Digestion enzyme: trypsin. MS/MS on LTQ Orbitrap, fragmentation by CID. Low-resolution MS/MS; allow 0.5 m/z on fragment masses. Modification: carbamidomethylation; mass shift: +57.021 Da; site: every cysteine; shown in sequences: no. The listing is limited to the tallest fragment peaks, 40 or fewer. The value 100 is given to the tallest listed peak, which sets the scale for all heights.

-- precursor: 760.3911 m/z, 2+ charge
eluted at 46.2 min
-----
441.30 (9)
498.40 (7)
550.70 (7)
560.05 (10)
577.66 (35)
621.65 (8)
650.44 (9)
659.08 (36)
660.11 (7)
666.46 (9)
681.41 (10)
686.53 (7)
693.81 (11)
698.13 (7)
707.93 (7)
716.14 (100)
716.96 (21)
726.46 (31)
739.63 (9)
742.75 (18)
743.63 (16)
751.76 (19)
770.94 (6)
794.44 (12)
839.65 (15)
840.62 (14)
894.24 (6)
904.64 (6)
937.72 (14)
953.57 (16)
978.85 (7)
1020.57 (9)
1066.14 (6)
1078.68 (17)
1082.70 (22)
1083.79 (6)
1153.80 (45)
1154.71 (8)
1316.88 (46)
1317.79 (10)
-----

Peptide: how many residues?
A total of 13 residues.

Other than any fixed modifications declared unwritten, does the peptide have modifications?
No modification to report.

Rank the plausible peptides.
RLEVEVLNEAYNA (near certain, 99%)

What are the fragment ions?
y6 681.41, y7 +L 794.44, b4 498.40, b6 +EV 726.46, b7 +L 839.65, b8 +N 953.57, b9 +E 1082.70, b10 +A 1153.80, b10++ 577.66, b11 +Y 1316.88, b11++ 659.08, b12++ +N 716.14, p-H2O++ 751.76, b9 M+1 1083.79, b10 M+1 1154.71, b11 M+1 1317.79

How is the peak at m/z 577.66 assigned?
It is b10++ at m/z 577.66: the first 10 residues (RLEVEVLNEA), charge 2+.